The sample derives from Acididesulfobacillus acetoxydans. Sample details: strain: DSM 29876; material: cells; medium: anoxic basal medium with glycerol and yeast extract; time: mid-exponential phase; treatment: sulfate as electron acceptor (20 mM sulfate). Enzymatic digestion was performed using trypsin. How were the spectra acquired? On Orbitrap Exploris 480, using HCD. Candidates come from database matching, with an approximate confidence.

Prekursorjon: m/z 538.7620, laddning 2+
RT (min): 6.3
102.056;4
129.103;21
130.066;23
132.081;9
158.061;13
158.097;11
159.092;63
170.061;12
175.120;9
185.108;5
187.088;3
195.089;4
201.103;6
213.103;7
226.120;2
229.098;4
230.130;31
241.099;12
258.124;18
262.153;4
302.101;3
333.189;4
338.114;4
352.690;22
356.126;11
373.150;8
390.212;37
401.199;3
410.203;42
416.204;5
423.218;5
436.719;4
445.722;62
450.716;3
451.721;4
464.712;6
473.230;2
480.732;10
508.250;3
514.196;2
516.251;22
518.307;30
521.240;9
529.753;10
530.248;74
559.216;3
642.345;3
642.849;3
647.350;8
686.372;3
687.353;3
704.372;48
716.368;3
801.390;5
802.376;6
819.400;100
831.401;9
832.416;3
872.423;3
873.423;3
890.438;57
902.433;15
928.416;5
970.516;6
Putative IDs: {"WADGEKGASR": "99%"}
Modifications: none | Chemical formula: C45H69N15O16 | Calculated monoisotopic mass: 1075.5047 Da | Precursor mass error: +4.4 ppm | Intensity explained: 71% | Backbone bonds with an ion: 9 of 9 | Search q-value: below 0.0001 | Protein match: Riboflavin biosynthesis protein (DEACI_0963, A0A8S0WQC4) | Location: 302-311 | Organism: Acididesulfobacillus acetoxydans | Neutral mass: 1075.509 Da | Order taken from the database: none
Matched peaks: {"imm(E)": 102.056, "imm(W)": 159.092, "y1": 175.120, "a2": 230.130, "b2": 258.124, "y2": 262.153, "DGE internal": 302.101, "y3": 333.189, "y7++": 352.690, "b3": 373.150, "y4": 390.212, "y8-H2O++": 401.199, "y8++": 410.203, "y9-H2O++": 436.719, "y9++": 445.722, "y5": 518.307, "precursor-H2O++": 529.753, "precursor-NH3++": 530.248, "b5": 559.216, "y6": 647.350, "y7": 704.372, "y8-H2O": 801.390, "y8-NH3": 802.376, "y8": 819.400, "y9-H2O": 872.423, "y9-H2O M+1": 873.423, "y9": 890.438}